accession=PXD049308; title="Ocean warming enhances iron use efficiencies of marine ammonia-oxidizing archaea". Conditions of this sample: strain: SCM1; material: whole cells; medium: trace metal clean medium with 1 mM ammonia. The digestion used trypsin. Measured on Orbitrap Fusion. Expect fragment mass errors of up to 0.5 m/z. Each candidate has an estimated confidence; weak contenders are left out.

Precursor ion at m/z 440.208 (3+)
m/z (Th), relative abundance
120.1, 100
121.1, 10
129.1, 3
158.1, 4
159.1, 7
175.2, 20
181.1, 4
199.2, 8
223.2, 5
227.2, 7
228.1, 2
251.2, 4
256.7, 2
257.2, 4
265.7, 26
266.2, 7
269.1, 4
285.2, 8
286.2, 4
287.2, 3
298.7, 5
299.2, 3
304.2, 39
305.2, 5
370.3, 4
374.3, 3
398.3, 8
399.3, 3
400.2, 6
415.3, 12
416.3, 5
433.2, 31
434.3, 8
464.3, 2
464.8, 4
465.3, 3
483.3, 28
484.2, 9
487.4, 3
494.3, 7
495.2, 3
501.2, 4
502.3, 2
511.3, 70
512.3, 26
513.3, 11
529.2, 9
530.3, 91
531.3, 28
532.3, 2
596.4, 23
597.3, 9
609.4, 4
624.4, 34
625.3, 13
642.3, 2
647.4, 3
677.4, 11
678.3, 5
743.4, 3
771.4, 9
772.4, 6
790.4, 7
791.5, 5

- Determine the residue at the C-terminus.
  R = arginine.

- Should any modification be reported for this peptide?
  No modification to report.

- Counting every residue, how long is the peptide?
  10 residues in total.

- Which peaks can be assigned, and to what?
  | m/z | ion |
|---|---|
| 175.2 | y1 +R |
| 304.2 | y2 +E |
| 433.2 | y3 +E |
| 530.3 | y4 +P |
| 677.4 | y5 +F |
| 790.4 | y6 +I |
| 464.3 | y7²⁺ +H |
| 529.2 | b4 |
| 642.3 | b5 +I |
| 158.1 | y1-NH3 |
| 415.3 | y3-H2O |
| 511.3 | b4-H2O |
| 624.4 | b5-H2O |
| 771.4 | b6-H2O |
| 120.1 | immonium F |
| 434.3 | y3 13C |
| 531.3 | y4 13C |
| 625.3 | b5-H2O 13C |
| 678.3 | y5 13C |
| 791.5 | y6 13C |

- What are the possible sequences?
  {"EDFHIFPEER": "99%"}